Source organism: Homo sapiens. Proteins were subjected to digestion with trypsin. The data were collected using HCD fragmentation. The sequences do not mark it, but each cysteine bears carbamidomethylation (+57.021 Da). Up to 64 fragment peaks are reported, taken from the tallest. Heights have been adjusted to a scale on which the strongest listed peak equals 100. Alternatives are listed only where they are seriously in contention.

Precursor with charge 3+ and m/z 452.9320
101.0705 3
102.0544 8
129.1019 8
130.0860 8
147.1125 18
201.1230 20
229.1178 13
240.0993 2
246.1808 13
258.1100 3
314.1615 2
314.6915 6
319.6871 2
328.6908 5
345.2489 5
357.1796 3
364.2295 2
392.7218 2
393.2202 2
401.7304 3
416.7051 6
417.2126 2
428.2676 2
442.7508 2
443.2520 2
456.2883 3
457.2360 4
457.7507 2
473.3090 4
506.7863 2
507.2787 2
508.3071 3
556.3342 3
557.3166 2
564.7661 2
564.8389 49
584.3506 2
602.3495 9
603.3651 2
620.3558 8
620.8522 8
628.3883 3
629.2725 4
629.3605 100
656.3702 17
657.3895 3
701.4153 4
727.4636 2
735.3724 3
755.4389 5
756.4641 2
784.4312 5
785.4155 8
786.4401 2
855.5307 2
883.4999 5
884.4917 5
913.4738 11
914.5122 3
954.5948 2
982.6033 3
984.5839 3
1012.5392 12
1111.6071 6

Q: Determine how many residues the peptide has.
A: Its length is 12 residues.

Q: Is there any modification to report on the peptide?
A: No, nothing to report.

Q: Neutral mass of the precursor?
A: 1355.774 Da; that is (m/z − 1.00728) times 3.

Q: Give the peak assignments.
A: 147.1125 (y(1) +K); 246.1808 (y(2) +V); 345.2489 (y(3) +V); 473.3090 (y(4) +Q); 602.3495 (y(5) +E); 701.4153 (y(6) +V); 564.8389 (y(10)(2+)); 629.3605 (y(11)(2+) +E); 229.1178 (b(2) +VE); 656.3702 (b(6)); 328.6908 (b(6)(2+)); 755.4389 (b(7) +V); 1012.5392 (b(9) +EQ); 1111.6071 (b(10) +V); 129.1019 (y(1)-H2O); 130.0860 (y(1)-NH3); 620.3558 (y(11)-H2O(2+)); 620.8522 (y(11)-NH3(2+)); 319.6871 (b(6)-H2O(2+)); 201.1230 (a(2)); 240.0993 (int EQ-H2O); 258.1100 (int EQ); 101.0705 (immonium Q); 102.0544 (immonium E)

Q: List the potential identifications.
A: VELRSAVEQVVK
Reliability: 99%
Also possible: none in contention

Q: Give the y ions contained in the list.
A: y1, y2, y3, y4, y5, y6, y10 and y11.

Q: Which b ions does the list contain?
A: b2, b6, b7, b9 and b10.

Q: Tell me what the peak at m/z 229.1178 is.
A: mz=229.1178; ion=b(2); description=the first 2 residues (VE), charge 1+